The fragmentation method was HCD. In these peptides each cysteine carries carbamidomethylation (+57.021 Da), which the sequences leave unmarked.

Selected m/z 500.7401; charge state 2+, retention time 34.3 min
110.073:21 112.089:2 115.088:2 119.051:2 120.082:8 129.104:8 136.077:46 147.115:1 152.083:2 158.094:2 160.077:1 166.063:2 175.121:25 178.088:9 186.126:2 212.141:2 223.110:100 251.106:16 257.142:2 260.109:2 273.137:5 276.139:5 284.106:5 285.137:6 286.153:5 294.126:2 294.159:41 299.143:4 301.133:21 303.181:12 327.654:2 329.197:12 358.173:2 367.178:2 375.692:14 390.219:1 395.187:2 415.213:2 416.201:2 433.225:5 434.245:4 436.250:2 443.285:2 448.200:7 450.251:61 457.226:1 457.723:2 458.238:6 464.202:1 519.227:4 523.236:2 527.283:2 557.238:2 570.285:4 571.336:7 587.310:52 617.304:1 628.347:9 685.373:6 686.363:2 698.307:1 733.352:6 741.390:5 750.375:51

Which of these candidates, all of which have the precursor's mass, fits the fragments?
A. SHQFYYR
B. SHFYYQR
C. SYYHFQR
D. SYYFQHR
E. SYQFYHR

The answer is C. b and y ions with a match: 2 for A, 3 for B, 9 for C, 7 for D and 5 for E.

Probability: 0.99
Fragment ions:
110.07 imm(H)
112.09 imm(R-NH3)
120.08 imm(F)
136.08 imm(Y)
158.09 y1-NH3
175.12 y1
223.11 a2
251.11 b2
257.14 internal HF-CO
273.14 internal YH-CO
276.14 internal FQ
285.14 internal HF
286.15 y2-NH3
294.16 y4(2+)
301.13 internal YH
303.18 y2
367.18 y5-NH3(2+)
375.69 y5(2+)
433.23 y3-NH3
448.20 internal YHF
450.25 y3
457.23 y6(2+)
464.20 internal YYH
570.29 y4-NH3
587.31 y4
698.31 b5
733.35 y5-NH3
750.38 y5